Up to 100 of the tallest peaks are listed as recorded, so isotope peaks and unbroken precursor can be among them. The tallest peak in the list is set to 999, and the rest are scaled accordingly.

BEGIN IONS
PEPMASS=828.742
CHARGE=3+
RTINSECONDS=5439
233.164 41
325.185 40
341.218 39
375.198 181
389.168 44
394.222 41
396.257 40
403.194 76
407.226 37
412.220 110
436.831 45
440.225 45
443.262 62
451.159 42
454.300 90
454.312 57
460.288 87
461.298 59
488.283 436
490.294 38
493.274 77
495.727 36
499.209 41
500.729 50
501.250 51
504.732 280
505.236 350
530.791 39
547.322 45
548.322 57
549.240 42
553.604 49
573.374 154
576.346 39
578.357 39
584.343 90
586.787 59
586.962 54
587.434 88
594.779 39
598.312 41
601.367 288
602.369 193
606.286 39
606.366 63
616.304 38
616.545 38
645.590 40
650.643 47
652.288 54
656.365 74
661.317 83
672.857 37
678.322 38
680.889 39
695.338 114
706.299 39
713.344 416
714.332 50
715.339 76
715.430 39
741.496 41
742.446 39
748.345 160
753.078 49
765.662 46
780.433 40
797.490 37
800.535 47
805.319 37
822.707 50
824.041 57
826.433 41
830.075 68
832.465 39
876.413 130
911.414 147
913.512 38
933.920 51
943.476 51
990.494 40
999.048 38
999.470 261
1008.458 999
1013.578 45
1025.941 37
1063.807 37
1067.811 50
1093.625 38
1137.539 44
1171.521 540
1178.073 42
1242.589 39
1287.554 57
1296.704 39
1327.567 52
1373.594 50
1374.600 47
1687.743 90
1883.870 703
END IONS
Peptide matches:
  IFNLLPVQSVSDYPYSLEDER - 0.99
Calculated monoisotopic mass: 2483.2220 Da
Matched intensity: 56%
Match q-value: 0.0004
Ion assignments:
y8	1008.458
y16	1883.870
y9	1171.521
b4	488.283
y8²⁺+i	505.236
b5	601.367
y8²⁺	504.732
b5+i	602.369
b3	375.198
y6	748.345
a5	573.374
y7	911.414
internal-PVQS	412.220
b5-NH3	584.343
y14	1687.743
a4	460.288
y5	661.317
y16-NH3²⁺	933.920
y11	1373.594
y11+i	1374.600
internal-SVSD	389.168
a2	233.164
internal-PVQ	325.185
internal-NLL	341.218
b12-NH3	1296.704
b10-H2O	1093.625
b7	797.490
y8-H2O²⁺	495.727

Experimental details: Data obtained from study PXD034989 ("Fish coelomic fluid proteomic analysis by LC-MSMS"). The enzyme used for digestion was trypsin. Instrument = timsTOF Pro.